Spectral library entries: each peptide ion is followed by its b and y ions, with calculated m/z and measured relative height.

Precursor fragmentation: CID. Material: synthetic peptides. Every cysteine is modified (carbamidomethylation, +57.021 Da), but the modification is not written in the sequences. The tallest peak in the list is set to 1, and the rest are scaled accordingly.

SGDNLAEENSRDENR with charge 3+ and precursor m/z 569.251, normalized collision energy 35
260.088;0.02 (b3)
289.162;0.02 (y2)
374.131;0.02 (b4)
388.686;0.01 (y6++)
418.204;0.01 (y3)
445.707;0.02 (y7++)
487.215;0.09 (b5)
510.229;0.10 (y8++)
558.252;0.03 (b6)
574.750;0.03 (y9++)
610.269;1.00 (y10++)
666.811;0.17 (y11++)
723.832;0.15 (y12++)
781.346;0.13 (y13++)
809.856;0.03 (y14++)

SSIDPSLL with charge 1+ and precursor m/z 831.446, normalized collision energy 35
403.182;0.02 (b4)
429.271;0.45 (y4)
500.235;0.02 (b5)
544.298;0.12 (y5)
587.267;0.07 (b6)
657.382;0.03 (y6)
700.351;1.00 (b7)

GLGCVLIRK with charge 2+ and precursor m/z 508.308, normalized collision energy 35
147.113;0.02 (y1)
171.113;0.06 (b2)
228.134;0.03 (b3)
303.214;0.24 (y2)
388.165;0.06 (b4)
394.744;0.18 (y6++)
416.298;0.25 (y3)
423.255;1.00 (y7++)
435.255;0.03 (b8++)
479.797;0.11 (y8++)
487.233;0.09 (b5)
529.382;0.49 (y4)
600.317;0.08 (b6)
628.450;0.37 (y5)
713.401;0.05 (b7)
788.481;0.07 (y6)
845.503;0.33 (y7)
869.503;0.14 (b8)

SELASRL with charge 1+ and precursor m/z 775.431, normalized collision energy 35
288.203;0.02 (y2)
330.166;0.09 (b3)
375.235;0.03 (y3)
401.203;0.06 (b4)
446.272;0.17 (y4)
488.235;0.03 (b5)
559.356;1.00 (y5)
644.336;0.37 (b6)
688.399;0.01 (y6)